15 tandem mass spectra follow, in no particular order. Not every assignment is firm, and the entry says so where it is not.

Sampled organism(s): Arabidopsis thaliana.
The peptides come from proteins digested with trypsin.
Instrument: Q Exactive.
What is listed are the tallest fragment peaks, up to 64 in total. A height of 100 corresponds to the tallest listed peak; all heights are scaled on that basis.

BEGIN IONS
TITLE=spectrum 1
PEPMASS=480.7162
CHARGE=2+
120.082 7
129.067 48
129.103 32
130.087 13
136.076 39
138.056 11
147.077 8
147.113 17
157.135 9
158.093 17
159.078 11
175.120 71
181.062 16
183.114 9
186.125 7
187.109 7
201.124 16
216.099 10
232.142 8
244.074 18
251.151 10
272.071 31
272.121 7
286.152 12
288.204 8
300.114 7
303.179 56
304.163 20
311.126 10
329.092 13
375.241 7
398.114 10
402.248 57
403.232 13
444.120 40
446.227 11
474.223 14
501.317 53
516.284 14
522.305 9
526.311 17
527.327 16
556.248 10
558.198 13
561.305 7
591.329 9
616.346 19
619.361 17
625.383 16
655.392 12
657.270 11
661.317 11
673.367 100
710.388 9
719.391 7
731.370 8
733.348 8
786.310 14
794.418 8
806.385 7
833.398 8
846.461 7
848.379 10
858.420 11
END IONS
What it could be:
1) C(pyrocam)REEVER | 40%
2) none of these | 60%
Fragment assignments: 175.120 = y1 | 304.163 = y2 | 158.093 = y1-NH3 | 786.310 = b6 | 403.232 = y3 | 558.198 = b4 | 286.152 = y2-H2O | 661.317 = y5 | 657.270 = b5 | 272.121 = a2 | 300.114 = b2

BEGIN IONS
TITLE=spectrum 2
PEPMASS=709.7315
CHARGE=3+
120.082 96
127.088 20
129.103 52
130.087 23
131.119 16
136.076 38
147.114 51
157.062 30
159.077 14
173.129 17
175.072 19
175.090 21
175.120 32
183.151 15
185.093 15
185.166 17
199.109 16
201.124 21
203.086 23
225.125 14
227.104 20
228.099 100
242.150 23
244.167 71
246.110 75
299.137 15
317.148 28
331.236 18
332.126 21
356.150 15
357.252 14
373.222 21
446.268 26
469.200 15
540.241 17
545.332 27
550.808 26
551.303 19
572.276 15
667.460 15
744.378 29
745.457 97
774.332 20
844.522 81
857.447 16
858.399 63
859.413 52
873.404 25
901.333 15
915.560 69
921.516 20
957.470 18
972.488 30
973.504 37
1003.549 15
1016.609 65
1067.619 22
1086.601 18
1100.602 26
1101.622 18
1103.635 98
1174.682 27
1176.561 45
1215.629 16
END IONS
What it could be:
1) (cam)-LKGVLVESGSPEEFQLLPK | 20%
2) LK(cam)GVLVESGSPEEFQLLPK | 15%
3) none of these | 65%
Fragment assignments (top candidate): 745.457 = y6 | 120.082 = immonium F | 244.167 = y2 | 129.103 = y1-H2O | 147.114 = y1 | 550.808 = y9 2+ | 1100.602 = y9 | 130.087 = y1-NH3 | 1003.549 = y8 | 356.150 = PEE internal | 667.460 = b6 | 357.252 = y3

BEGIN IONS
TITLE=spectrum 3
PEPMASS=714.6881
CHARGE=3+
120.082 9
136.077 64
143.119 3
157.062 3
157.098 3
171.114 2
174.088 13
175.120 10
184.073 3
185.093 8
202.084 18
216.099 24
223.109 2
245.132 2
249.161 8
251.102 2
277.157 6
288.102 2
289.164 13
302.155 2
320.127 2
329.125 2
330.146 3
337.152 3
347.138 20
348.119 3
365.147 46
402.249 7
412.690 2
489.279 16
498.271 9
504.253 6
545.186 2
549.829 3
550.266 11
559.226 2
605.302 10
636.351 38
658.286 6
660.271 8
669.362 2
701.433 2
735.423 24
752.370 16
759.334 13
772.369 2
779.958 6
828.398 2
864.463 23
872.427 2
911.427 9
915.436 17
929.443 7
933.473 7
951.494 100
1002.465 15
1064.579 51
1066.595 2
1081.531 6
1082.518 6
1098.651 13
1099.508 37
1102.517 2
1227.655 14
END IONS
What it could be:
1) TPVSDC(cam)VIGIPSYFTNSQR isolated at M+1 | 99%
Fragment assignments: 136.077 = immonium Y | 1099.508 = y9 | 915.436 = y7 | 752.370 = y6 | 1002.465 = y8 | 759.334 = b7 | 550.266 = y9 2+ | 605.302 = y5 | 175.120 = y1 | 911.427 = b9-H2O | 120.082 = immonium F | 660.271 = b6 | 929.443 = b9 | 504.253 = y4 | 658.286 = PVSDC(cam)V internal | 171.114 = a2 | 872.427 = b8

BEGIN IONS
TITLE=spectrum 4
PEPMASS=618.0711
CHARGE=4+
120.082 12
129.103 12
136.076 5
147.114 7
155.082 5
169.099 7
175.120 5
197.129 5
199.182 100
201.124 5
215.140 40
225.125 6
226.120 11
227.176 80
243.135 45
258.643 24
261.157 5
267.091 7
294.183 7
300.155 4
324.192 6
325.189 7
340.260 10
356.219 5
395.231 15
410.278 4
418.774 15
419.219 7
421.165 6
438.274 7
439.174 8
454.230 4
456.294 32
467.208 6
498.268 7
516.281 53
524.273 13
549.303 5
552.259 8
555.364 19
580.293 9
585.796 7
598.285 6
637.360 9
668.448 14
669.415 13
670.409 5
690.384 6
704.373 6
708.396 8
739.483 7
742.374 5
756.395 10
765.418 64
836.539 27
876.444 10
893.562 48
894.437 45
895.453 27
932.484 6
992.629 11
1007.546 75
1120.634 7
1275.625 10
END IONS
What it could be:
1) M(ox)HS(-h2o)LLPDQLHILDIDDVPGTNK | 25%
2) M(ox)HSLLPD(-h2o)QLHILDIDDVPGTNK | 5%
3) none of these | 70%
Fragment assignments (top candidate): 516.281 = y5 | 258.643 = y5 2+ | 129.103 = y1-H2O | 756.395 = b13 2+ | 580.293 = b5 | 585.796 = b10 2+ | 419.219 = y4 | 147.114 = y1 | 267.091 = b2-H2O | 498.268 = y5-H2O | 467.208 = b4 | 261.157 = y2

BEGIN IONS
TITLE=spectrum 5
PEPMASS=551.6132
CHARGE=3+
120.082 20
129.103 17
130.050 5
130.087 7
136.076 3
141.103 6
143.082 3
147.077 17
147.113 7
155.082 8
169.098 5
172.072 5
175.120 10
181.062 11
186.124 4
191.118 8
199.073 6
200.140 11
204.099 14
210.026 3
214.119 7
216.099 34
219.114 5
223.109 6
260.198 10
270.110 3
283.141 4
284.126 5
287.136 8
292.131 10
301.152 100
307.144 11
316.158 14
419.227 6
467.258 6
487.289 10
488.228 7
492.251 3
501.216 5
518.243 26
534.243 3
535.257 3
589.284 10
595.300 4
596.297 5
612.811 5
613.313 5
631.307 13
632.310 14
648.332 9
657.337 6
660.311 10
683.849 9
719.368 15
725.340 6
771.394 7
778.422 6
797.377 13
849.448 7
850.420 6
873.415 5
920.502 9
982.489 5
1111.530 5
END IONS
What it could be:
1) SQAAALEK(cam)HAAPNC(cam)K | 85%
2) none of these | 15%
Fragment assignments: 216.099 = b2 | 518.243 = y4 | 129.103 = y1-H2O | 719.368 = y13 2+ | 797.377 = y7 | 307.144 = y2 | 589.284 = y5 | 660.311 = y6 | 683.849 = y12 2+ | 648.332 = y11 2+ | 287.136 = b3 | 147.113 = y1 | 214.119 = AAA internal | 130.087 = y1-NH3 | 199.073 = b2-NH3 | 613.313 = y10 2+ iso1 | 1111.530 = y9 | 501.216 = y4-NH3 | 612.811 = y10 2+ | 982.489 = y8 | 283.141 = APN internal | 270.110 = b3-NH3

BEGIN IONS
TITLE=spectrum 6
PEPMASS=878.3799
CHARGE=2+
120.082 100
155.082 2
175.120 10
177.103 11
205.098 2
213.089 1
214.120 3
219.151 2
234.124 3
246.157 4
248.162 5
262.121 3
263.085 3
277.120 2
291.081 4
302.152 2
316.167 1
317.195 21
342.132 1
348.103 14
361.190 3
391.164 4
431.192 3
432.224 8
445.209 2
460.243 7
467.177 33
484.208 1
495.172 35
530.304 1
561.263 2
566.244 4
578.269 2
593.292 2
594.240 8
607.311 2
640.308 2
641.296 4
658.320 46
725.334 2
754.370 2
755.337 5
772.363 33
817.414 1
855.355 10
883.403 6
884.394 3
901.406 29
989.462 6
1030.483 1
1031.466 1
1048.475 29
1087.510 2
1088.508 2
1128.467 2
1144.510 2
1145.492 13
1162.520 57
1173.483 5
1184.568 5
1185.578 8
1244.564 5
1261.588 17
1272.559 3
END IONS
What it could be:
1) C(pyrocam)FGFVNFENPEDAAR | 75%
2) none of these | 25%
Fragment assignments: 120.082 = immonium F | 1162.520 = y10 | 658.320 = y6 | 495.172 = b4 | 467.177 = a4 | 772.363 = y7 | 901.406 = y8 | 1048.475 = y9 | 317.195 = y3 | 1261.588 = y11 | 348.103 = b3 | 1145.492 = y10-NH3 | 177.103 = FG-CO internal | 175.120 = y1 | 855.355 = b7 | 432.224 = y4 | 594.240 = b5 | 883.403 = y8-H2O | 755.337 = y7-NH3 | 1244.564 = y11-NH3 | 291.081 = b2 | 566.244 = a5 | 246.157 = y2 | 391.164 = NFE internal | 641.296 = y6-NH3 | 214.120 = VN internal | 361.190 = FVN internal | 263.085 = a2 | 262.121 = NF internal | 234.124 = NF-CO internal | 277.120 = FE internal | 561.263 = y5 | 640.308 = y6-H2O | 205.098 = FG internal | 1144.510 = y10-H2O | 342.132 = PED internal | 484.208 = PEDAA internal

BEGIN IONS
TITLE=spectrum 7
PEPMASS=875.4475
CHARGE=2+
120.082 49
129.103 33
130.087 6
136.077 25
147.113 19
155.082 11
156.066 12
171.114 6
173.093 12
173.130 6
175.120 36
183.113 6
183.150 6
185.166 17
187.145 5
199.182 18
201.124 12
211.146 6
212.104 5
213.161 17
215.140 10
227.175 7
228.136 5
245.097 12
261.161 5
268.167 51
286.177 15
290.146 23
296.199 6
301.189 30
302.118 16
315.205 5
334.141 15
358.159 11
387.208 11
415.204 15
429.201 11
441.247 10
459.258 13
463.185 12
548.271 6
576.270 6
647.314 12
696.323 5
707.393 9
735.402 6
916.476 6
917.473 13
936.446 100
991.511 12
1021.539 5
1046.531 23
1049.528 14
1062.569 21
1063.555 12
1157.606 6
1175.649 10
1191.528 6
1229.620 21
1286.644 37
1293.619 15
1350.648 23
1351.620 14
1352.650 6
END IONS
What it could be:
1) ATLIGPM(ox)IPSAYLDDR isolated at M+1 | 90%
Fragment assignments: 936.446 = y8 | 268.167 = b3-H2O | 1286.644 = y12-CH4SO | 175.120 = y1 | 136.077 = immonium Y | 290.146 = y2 | 1350.648 = y12 | 1229.620 = y11-CH4SO | 302.118 = GPM(ox) internal | 286.177 = b3 | 415.204 = IGPM(ox) internal | 1293.619 = y11 | 1049.528 = y9 | 173.093 = b2 | 647.314 = y11 2+ | 155.082 = b2-H2O

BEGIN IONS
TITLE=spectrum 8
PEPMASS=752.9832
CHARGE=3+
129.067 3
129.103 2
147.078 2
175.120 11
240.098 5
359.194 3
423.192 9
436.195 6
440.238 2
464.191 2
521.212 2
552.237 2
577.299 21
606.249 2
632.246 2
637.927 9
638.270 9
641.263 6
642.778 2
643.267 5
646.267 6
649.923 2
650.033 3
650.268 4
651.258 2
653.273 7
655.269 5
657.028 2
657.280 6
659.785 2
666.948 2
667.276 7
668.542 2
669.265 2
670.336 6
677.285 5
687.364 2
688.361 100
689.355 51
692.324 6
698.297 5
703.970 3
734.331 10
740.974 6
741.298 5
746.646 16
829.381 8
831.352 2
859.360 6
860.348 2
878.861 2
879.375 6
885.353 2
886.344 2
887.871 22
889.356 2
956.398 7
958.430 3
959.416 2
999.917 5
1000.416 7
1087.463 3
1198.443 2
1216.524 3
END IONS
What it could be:
1) EQSHGGGSYHEEEHDHQHR isolated at M+1 | 99%
Fragment assignments: 887.871 = y15 2+ | 577.299 = y4 | 746.646 = precursor-H2O 3+ | 175.120 = y1 | 829.381 = y6 | 1000.416 = y17 2+ iso1 | 956.398 = y16 2+ | 653.273 = b7 | 859.360 = y14 2+ | 692.324 = y5 | 240.098 = b2-H2O | 677.285 = y10 2+ | 999.917 = y17 2+ | 1216.524 = y9 | 1087.463 = y8 | 958.430 = y7 | 878.861 = y15-H2O 2+ | 666.948 = y17 3+ | 440.238 = y3 | 521.212 = b5-H2O | 886.344 = b9-NH3 | 464.191 = b4-H2O | 885.353 = b9-H2O

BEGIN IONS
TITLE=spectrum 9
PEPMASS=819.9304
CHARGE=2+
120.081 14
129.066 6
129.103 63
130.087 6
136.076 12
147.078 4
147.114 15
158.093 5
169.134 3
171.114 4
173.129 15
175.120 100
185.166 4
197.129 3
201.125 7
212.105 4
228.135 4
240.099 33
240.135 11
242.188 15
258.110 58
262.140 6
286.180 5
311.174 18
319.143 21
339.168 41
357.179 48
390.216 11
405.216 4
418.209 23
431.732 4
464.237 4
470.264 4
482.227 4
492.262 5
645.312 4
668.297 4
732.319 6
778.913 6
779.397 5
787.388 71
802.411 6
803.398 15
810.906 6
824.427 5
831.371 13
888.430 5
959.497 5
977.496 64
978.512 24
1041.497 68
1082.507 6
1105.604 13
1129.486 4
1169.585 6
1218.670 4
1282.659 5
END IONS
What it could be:
1) EQVLKPLYGM(ox)TTDK | 99%
Fragment assignments: 1041.497 = y9 | 977.496 = y9-CH4SO | 129.103 = y1-H2O | 258.110 = b2 | 357.179 = b3 | 339.168 = b3-H2O | 240.099 = b2-H2O | 147.114 = y1 | 831.371 = y7 | 136.076 = immonium Y | 262.140 = y2 | 130.087 = y1-NH3 | 1169.585 = y10 | 668.297 = y6 | 470.264 = b4 | 464.237 = y4

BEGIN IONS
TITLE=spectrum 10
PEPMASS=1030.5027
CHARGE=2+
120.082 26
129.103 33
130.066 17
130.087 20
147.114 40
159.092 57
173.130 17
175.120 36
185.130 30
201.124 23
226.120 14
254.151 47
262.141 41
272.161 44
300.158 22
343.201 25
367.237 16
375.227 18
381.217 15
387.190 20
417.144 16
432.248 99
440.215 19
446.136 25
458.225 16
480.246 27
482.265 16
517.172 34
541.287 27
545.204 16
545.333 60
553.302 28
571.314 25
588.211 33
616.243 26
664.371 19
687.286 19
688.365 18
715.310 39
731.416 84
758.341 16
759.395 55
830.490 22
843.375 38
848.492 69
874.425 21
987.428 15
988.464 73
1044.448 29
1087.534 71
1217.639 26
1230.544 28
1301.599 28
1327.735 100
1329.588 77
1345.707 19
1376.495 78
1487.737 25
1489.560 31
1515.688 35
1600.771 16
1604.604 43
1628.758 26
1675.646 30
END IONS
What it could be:
1) M(ox)SAE(-h2o)GAAVQGSGWVWLGLDK | 60%
2) M(ox)S(-h2o)AEGAAVQGSGWVWLGLDK | 30%
Fragment assignments (top candidate): 432.248 = y4 | 731.416 = y6 | 1329.588 = b14 | 545.333 = y5 | 159.092 = immonium W | 262.141 = y2 | 147.114 = y1 | 715.310 = b8 | 843.375 = b9 | 1515.688 = b15 | 129.103 = y1-H2O | 1044.448 = b12 | 1301.599 = a14 | 1230.544 = b13 | 1217.639 = y11 | 616.243 = b7 | 1628.758 = b16 | 830.490 = y7 | 130.087 = y1-NH3 | 1345.707 = y12 | 375.227 = y3 | 417.144 = b4 | 1600.771 = a16 | 545.204 = b6 | 987.428 = b11

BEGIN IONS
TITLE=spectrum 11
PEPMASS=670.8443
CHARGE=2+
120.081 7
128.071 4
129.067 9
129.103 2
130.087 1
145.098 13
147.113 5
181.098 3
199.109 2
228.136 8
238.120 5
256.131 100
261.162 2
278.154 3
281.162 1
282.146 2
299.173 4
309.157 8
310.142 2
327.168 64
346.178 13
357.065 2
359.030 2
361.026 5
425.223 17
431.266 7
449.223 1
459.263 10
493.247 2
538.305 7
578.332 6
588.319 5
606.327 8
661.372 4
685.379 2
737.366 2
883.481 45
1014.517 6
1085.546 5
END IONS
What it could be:
1) (fo)-VQAMPTFIFMK | 85%
2) none of these | 15%
Fragment assignments: 256.131 = b2 | 327.168 = b3 | 883.481 = y7 | 425.223 = y3 | 346.178 = PTF internal | 459.263 = PTFI internal | 228.136 = a2 | 606.327 = PTFIF internal | 309.157 = b3-H2O | 538.305 = y4 | 120.081 = immonium F | 1014.517 = y8 | 238.120 = b2-H2O | 147.113 = y1 | 1085.546 = y9 | 128.071 = b1 | 299.173 = a3 | 181.098 = PT-H2O internal | 278.154 = y2 | 199.109 = PT internal | 685.379 = y5 | 261.162 = FI internal | 129.103 = y1-H2O | 310.142 = b3-NH3 | 737.366 = PTFIFM internal | 130.087 = y1-NH3

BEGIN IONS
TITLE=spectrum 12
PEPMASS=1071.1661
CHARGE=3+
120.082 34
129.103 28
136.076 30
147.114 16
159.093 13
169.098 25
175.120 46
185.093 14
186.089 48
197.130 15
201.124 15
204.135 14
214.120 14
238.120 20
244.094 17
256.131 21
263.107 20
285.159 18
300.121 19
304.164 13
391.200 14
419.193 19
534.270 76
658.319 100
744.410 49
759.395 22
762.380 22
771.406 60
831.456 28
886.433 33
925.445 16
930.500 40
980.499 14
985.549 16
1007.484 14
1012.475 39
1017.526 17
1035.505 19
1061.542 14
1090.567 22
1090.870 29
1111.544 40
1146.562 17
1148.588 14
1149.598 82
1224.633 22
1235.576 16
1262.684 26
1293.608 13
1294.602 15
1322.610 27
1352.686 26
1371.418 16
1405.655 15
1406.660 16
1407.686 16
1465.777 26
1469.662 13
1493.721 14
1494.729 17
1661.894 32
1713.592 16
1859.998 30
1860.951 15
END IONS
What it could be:
1) IAPSFGGC(cam)ESIVDQPAIM(ox)SYWDLPQEER | 90%
Fragment assignments: 658.319 = y5 | 771.406 = y6 | 175.120 = y1 | 120.082 = immonium F | 886.433 = y7 | 136.076 = immonium Y | 1322.610 = y10 | 256.131 = APS internal | 238.120 = APS-H2O internal | 1235.576 = y9 | 1406.660 = y11-CH4SO iso1 | 1405.655 = y11-CH4SO | 304.164 = y2 | 159.093 = immonium W

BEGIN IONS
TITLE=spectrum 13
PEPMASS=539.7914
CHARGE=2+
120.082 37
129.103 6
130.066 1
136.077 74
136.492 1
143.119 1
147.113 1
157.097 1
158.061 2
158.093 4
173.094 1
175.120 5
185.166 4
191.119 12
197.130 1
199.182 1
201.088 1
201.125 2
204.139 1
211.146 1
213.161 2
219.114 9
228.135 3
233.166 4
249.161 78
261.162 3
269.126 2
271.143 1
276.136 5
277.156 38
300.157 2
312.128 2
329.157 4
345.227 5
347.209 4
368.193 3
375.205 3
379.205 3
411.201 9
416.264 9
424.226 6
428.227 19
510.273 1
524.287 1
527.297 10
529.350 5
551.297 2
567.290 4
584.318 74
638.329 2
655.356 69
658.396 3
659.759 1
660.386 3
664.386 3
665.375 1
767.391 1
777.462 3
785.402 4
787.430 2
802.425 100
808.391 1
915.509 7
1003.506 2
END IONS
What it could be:
1) YLFAGVVD(-h2o)GR | 90%
Fragment assignments: 802.425 = y8 | 249.161 = a2 | 584.318 = y6 | 136.077 = immonium Y | 655.356 = y7 | 277.156 = b2 | 120.082 = immonium F | 428.227 = y4 | 191.119 = FA-CO internal | 527.297 = y5 | 219.114 = FA internal | 411.201 = y4-NH3 | 915.509 = y9 | 424.226 = b3 | 129.103 = GV-CO internal | 276.136 = FAG internal | 175.120 = y1 | 233.166 = LF-CO internal | 329.157 = y3 | 785.402 = y8-NH3 | 158.093 = y1-NH3 | 567.290 = y6-NH3 | 228.135 = AGV internal | 261.162 = LF internal | 375.205 = FAGV internal | 312.128 = y3-NH3 | 638.329 = y7-NH3 | 510.273 = y5-NH3 | 157.097 = GV internal

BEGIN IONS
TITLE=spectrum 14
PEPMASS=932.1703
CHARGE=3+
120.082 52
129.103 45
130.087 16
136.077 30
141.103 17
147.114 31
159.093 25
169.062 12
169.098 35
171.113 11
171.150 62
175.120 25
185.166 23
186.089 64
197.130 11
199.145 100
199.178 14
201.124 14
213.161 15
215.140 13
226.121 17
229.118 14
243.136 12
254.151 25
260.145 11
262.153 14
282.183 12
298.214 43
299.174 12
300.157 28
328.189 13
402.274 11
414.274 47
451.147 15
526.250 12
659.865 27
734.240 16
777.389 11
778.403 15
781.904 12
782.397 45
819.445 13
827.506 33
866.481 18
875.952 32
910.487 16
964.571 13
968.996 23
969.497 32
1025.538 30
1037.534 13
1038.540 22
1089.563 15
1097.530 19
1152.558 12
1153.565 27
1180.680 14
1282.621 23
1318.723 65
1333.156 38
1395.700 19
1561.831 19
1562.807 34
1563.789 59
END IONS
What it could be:
1) VVVLDGYDISAVGWPQEHPNTIAALK isolated at M+2 | 90%
Fragment assignments: 199.145 = b2 | 1318.723 = y12 | 171.150 = a2 | 129.103 = y1-H2O | 298.214 = b3 | 827.506 = y8 | 147.114 = y1 | 136.077 = immonium Y | 659.865 = y12 2+ | 159.093 = immonium W | 1561.831 = y14 | 130.087 = y1-NH3 | 451.147 = DGYD internal | 328.189 = VLD internal | 964.571 = y9 | 402.274 = y4

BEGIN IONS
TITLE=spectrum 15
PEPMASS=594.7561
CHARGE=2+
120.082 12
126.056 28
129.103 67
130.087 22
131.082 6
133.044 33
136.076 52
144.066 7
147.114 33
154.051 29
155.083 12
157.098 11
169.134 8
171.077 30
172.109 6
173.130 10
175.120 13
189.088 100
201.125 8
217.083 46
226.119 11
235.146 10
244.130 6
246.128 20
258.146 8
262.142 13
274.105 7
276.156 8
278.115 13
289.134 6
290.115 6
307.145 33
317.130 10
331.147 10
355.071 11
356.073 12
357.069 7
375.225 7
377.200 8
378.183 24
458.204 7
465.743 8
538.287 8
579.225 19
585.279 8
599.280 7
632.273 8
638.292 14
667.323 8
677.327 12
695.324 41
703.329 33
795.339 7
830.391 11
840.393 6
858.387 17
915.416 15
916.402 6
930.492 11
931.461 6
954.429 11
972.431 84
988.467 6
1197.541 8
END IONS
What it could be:
1) SEGGYVW(diox)AC(cam)K | 90%
Fragment assignments: 189.088 = a2 | 972.431 = y8 | 129.103 = y1-H2O | 136.076 = immonium Y | 217.083 = b2 | 695.324 = y5 | 147.114 = y1 | 307.145 = y2 | 133.044 = immonium C(cam) | 378.183 = y3 | 130.087 = y1-NH3 | 579.225 = y4-NH3 | 858.387 = y6 | 915.416 = y7 | 278.115 = GGY internal | 458.204 = y7 2+ | 274.105 = b3 | 290.115 = y2-NH3 | 289.134 = y2-H2O